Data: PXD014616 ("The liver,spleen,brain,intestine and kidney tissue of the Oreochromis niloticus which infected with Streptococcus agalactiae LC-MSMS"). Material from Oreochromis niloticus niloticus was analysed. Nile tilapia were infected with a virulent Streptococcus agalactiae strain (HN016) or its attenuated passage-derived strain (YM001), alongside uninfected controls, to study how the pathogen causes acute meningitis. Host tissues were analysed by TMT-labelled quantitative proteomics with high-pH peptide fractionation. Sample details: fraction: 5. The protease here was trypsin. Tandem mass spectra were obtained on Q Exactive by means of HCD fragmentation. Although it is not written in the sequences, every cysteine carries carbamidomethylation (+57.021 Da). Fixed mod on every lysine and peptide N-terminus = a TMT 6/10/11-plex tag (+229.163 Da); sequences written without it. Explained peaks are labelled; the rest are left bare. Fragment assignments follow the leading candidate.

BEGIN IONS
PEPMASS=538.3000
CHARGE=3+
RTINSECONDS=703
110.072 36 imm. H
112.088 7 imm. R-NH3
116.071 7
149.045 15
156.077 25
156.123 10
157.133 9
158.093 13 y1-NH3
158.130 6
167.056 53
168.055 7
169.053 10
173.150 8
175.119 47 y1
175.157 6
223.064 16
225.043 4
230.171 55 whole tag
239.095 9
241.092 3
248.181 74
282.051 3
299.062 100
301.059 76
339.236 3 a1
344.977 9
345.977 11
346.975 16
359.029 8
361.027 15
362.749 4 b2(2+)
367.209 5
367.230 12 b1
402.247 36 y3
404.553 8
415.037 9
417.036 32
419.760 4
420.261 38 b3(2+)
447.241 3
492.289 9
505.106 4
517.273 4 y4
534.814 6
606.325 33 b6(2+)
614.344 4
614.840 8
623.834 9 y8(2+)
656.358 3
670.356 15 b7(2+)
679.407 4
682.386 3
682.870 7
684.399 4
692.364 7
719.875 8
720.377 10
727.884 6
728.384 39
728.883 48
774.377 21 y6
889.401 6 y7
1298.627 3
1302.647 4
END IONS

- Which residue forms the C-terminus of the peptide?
  Arginine (R)

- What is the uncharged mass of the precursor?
  1611.878 Da, obtained as 3 × (m/z − 1.00728).

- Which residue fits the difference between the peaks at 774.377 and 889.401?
  A difference of 115.024 is observed; it matches aspartate (D), residue mass 115.027.

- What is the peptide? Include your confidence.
  HKDQEDQVR
Posterior probability: 99%
Other contenders: none

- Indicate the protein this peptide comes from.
  Thymocyte selection associated family member 2 (THEMIS2, I3KH00), residues 139 to 147.

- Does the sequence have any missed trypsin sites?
  It contains 1, located after K2.

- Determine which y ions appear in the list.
  y1, y3, y4, y6, y7 and y8.

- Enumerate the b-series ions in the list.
  b1, b2, b3, b6 and b7.